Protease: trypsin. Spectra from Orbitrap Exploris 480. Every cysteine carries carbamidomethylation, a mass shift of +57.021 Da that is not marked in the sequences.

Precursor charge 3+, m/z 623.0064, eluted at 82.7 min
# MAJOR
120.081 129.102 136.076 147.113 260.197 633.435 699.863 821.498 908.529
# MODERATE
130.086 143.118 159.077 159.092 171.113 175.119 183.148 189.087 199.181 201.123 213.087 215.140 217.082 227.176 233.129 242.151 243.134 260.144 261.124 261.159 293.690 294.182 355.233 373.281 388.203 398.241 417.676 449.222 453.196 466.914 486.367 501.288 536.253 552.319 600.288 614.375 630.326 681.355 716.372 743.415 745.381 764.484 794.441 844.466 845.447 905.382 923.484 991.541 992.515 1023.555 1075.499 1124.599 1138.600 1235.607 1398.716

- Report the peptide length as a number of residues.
  It contains 16 residues.

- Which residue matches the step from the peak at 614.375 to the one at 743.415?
  gap=129.040; residue=glutamate (E); residue mass=129.043

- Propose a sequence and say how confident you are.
  MKQLLETDSGMFLILK, 99%

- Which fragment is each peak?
  147.113	y1
260.197	y2
373.281	y3
486.367	y4
633.435	y5
764.484	y6
821.498	y7
908.529	y8
1023.555	y9
1124.599	y10
260.144	b2
388.203	b3
501.288	b4
614.375	b5
743.415	b6
844.466	b7
129.102	y1-H2O
130.086	y1-NH3
189.087	internal-TD-CO
199.181	internal-LL-CO
215.140	internal-LE-CO
217.082	internal-TD
227.176	internal-LL
242.151	internal-QL
243.134	internal-LE
261.159	internal-FL
355.233	internal-QLL
449.222	internal-GMFL
120.081	Imm-F